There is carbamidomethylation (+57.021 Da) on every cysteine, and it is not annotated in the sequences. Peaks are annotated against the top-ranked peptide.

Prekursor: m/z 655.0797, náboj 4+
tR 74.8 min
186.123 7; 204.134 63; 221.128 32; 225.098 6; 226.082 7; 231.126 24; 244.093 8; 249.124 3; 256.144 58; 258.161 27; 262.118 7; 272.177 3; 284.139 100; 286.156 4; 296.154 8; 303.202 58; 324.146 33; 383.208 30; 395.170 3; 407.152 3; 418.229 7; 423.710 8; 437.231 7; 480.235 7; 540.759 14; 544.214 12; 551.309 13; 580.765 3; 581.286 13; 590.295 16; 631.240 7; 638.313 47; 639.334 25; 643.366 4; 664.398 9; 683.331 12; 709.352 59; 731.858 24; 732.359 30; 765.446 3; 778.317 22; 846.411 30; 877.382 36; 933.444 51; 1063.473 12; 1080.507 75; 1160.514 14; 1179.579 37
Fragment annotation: 204.134 (y2 +GK) | 303.202 (y3 +V) | 418.229 (y4 +D) | 581.286 (y5 +Y) | 638.313 (y6 +G) | 709.352 (y7 +A) | 846.411 (y8 +H) | 423.710 (y8(2+)) | 933.444 (y9 +S) | 1080.507 (y10 +F) | 540.759 (y10(2+)) | 1179.579 (y11 +V) | 590.295 (y11(2+)) | 683.331 (y12(2+) +W) | 731.858 (y13(2+) +P) | 551.309 (b4) | 664.398 (b5 +I) | 765.446 (b6 +T) | 186.123 (y2-H2O) | 1063.473 (y10-NH3) | 221.128 (TF-CO internal) | 225.098 (SH internal) | 226.082 (NE-H2O internal) | 244.093 (NE internal) | 249.124 (TF internal) | 256.144 (PW-CO internal) | 258.161 (WV-CO internal) | 262.118 (FN internal) | 284.139 (PW internal) | 286.156 (WV internal) | 324.146 (HW internal) | 383.208 (PWV internal) | 437.231 (HWI internal) | 732.359 (y13(2+) isotope)
Leading candidate: VKHWITFNEPWVFSHAGYDVGK
Assignment confidence: 0.99
Other possibilities: none found
Mods: none
Theoretical neutral mass: 2616.2914 Da
Intensity explained: 84%
Cleavages seen: 15 of 21
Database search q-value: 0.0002
Measured neutral mass: 2616.290 Da
Order taken from the database: V1-W4, F7-E9, G21-K22

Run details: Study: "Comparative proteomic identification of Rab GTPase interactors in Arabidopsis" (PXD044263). The sample comes from Arabidopsis thaliana. Digestion: trypsin. Instrument | Q Exactive.